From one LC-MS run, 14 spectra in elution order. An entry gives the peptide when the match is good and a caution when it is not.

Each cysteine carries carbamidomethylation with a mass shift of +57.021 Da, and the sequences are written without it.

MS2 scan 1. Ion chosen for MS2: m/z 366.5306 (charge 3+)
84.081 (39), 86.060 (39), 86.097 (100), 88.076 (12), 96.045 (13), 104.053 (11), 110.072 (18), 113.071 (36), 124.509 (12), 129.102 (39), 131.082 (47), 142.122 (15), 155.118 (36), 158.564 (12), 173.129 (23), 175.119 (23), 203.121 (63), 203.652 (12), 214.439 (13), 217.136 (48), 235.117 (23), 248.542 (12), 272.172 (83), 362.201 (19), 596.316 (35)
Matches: no reliable match

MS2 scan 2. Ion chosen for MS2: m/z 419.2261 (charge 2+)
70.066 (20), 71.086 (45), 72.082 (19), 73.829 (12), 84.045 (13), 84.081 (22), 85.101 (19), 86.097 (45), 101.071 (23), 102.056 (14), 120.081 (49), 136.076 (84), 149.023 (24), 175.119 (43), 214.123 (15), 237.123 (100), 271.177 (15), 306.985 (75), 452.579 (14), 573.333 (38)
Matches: unidentified

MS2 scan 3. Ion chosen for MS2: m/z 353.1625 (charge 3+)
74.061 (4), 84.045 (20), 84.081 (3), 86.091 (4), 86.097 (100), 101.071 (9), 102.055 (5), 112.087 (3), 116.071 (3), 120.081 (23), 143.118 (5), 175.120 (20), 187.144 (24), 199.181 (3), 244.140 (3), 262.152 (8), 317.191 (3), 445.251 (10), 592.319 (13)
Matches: no peptide assigned

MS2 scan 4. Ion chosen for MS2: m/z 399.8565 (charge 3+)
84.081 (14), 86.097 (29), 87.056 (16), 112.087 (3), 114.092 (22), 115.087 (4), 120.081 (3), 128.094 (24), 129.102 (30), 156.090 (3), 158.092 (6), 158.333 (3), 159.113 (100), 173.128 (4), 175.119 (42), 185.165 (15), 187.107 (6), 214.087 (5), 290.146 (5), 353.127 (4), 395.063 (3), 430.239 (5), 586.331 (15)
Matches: not identified

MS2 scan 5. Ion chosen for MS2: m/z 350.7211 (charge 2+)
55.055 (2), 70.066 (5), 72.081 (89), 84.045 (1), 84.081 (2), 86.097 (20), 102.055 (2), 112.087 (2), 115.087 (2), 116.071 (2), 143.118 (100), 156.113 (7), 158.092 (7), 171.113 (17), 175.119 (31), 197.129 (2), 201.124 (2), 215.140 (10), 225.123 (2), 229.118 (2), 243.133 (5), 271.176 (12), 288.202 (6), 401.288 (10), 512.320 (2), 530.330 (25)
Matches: none found

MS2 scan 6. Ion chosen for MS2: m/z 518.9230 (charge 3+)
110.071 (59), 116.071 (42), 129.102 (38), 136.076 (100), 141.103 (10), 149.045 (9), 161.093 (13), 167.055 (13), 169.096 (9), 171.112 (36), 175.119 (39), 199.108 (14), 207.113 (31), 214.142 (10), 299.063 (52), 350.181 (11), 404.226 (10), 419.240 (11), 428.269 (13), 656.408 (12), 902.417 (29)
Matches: unassigned

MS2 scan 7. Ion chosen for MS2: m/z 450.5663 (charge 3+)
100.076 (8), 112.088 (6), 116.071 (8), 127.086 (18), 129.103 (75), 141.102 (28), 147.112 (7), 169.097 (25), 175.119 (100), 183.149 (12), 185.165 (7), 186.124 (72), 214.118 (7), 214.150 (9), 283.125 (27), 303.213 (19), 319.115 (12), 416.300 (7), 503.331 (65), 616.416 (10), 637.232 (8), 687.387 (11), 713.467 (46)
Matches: unknown

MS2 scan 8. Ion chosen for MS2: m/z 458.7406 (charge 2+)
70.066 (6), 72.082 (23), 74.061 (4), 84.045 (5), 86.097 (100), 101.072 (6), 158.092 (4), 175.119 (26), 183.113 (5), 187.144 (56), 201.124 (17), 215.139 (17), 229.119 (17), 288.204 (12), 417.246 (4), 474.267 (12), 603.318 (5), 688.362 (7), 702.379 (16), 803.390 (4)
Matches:
* IDAAELER - 0.75
* another sequence or form - 0.25
Peak annotations:
ion	m/z
imm(E-H2O)	84.045
imm(L/I)	86.097
y1-NH3	158.092
y1	175.119
a2	201.124
b2	229.119
y3	417.246
y6	688.362
y7	803.390

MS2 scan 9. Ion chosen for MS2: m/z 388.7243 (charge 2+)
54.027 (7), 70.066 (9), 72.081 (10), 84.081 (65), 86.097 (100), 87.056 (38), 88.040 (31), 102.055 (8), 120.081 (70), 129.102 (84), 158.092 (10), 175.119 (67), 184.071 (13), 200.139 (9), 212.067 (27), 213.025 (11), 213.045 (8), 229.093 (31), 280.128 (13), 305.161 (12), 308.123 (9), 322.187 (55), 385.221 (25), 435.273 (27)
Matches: none found

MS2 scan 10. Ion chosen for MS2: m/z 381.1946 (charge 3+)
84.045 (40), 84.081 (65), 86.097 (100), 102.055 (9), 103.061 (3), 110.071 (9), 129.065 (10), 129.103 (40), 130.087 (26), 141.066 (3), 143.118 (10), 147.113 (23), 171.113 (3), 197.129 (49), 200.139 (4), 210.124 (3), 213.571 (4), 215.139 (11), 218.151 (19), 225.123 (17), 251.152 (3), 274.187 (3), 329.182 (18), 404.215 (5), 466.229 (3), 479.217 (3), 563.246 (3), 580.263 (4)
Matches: unidentified

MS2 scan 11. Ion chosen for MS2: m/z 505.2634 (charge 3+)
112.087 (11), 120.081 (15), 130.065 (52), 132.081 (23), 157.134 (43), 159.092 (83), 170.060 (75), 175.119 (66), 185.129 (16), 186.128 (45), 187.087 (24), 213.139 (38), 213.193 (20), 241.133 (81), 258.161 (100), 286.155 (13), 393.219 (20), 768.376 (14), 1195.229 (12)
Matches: no peptide assigned

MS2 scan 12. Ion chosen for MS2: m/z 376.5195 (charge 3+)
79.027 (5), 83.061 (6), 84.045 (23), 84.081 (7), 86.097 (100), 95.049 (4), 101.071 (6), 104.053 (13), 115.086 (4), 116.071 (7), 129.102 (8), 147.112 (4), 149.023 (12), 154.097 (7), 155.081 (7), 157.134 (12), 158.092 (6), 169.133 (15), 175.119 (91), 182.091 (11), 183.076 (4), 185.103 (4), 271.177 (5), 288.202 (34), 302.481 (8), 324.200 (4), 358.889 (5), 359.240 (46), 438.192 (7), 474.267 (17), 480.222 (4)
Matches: no reliable match

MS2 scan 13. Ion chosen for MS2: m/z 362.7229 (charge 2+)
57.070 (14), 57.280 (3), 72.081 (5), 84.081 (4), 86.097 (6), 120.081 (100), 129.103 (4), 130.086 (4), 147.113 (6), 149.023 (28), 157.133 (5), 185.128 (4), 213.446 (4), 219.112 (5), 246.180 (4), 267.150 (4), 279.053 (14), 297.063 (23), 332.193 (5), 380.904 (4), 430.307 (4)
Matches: no confident match

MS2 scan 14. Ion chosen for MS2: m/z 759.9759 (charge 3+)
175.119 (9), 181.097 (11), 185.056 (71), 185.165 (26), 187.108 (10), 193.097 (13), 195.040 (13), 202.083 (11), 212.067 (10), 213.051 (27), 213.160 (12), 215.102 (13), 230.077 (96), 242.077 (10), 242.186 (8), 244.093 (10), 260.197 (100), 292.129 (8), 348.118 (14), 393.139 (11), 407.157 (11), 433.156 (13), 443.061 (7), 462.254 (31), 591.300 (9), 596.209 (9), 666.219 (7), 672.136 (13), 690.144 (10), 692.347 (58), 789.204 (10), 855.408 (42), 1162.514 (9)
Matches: unknown

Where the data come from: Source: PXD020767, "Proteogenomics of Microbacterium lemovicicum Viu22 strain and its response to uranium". Source species: Microbacterium sp. LEw-1055. The sample: strain: Viu22. Proteolysis: trypsin. Which instrument? Q Exactive HF.